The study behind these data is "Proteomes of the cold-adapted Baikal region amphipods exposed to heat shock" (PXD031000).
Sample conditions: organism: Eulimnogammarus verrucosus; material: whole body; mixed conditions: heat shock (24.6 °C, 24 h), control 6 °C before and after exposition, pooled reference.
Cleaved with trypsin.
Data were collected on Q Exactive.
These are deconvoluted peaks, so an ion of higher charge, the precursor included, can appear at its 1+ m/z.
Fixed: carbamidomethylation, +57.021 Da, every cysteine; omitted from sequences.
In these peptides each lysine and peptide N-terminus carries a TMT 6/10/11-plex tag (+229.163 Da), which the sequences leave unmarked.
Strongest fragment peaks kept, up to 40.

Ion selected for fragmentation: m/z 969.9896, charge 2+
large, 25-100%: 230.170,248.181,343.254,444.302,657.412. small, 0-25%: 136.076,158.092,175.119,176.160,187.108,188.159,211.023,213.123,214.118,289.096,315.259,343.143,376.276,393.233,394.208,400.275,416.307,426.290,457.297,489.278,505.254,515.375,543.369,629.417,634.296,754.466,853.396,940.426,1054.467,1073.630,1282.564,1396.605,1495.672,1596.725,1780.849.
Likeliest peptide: LTVNPMNSNICQYR
How sure: almost certain, 99%
Alternatives: none found
Chemical formula: C79[13C]4H136N23[15N]O25S2; Calculated mass: 1937.9654 Da; Precursor error: -0.4 ppm; Backbone bonds with an ion: 9 of 13; Order not shown by the fragments: N9-Y13
Peaks accounted for: y1 = 175.119; y6 = 853.396; y7 = 940.426; y8 = 1054.467; y10 = 1282.564; y11 = 1396.605; y12 = 1495.672; y13 = 1596.725; b1 = 343.254; b2 = 444.302; b3 = 543.369; b4 = 657.412; b5 = 754.466; y1-NH3 = 158.092; b2-H2O = 426.290; a1 = 315.259; a2 = 416.307; a3 = 515.375; a4 = 629.417; internal VN = 214.118; internal CQ = 289.096; internal NPM = 343.143; Imm-Y = 136.076; tag ion = 230.170